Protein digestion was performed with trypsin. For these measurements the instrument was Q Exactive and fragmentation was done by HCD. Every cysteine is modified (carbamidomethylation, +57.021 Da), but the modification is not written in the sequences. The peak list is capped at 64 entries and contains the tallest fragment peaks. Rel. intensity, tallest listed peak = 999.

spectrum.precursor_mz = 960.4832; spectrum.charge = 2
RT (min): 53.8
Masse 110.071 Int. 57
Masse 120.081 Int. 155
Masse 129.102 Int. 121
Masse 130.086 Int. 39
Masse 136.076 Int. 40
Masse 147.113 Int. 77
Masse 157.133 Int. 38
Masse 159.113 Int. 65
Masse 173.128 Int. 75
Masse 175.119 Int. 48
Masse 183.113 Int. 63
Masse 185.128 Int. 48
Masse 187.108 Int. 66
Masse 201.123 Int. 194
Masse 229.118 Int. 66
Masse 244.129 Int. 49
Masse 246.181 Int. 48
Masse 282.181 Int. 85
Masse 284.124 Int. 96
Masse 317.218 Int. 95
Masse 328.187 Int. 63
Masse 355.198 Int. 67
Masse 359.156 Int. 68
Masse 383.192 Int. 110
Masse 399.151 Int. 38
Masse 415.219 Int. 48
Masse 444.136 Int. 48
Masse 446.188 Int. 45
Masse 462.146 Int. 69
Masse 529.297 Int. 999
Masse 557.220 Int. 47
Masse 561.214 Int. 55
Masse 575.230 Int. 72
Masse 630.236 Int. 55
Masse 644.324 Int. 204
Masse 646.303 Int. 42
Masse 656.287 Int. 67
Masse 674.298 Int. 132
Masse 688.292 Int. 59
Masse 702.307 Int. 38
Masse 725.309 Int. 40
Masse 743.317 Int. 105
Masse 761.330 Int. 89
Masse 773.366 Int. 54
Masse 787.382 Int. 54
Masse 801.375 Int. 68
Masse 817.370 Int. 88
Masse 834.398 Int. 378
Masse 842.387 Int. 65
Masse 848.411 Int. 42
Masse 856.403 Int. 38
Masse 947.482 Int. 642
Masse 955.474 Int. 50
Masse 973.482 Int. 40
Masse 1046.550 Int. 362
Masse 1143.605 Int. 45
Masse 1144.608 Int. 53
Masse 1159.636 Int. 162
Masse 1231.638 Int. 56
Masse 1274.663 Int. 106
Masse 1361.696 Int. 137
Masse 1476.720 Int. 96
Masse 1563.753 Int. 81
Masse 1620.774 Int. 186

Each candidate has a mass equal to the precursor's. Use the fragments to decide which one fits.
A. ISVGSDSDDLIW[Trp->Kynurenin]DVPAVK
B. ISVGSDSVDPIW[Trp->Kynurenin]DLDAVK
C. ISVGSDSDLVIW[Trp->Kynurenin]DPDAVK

Candidate C: ISVGSDSDLVIW[Trp->Kynurenin]DPDAVK. Matched b and y ion counts: 12 for A, 10 for B and 18 for C.

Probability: 0.90
Fragment matches: 129.102: y1-H2O, 130.086: y1-NH3, 147.113: y1, 159.113: int. SV-CO, 173.128: a2, 183.113: b2-H2O, 187.108: int. SV, 201.123: b2, 229.118: int. DL, 244.129: int. SVG, 246.181: y2, 282.181: b3-H2O, 284.124: int. PDA, 317.218: y3, 328.187: int. DLV, 359.156: int. VGSD, 383.192: int. PDAV, 399.151: int. DPDA, 415.219: y4-NH3, 529.297: y5, 644.324: y6, 646.303: b7, 743.317: b8-H2O, 761.330: b8, 817.370: y7-NH3, 834.398: y7, 856.403: b9-H2O, 947.482: y8, 955.474: b10-H2O, 973.482: b10, 1046.550: y9, 1159.636: y10, 1274.663: y11, 1361.696: y12, 1476.720: y13, 1563.753: y14, 1620.774: y15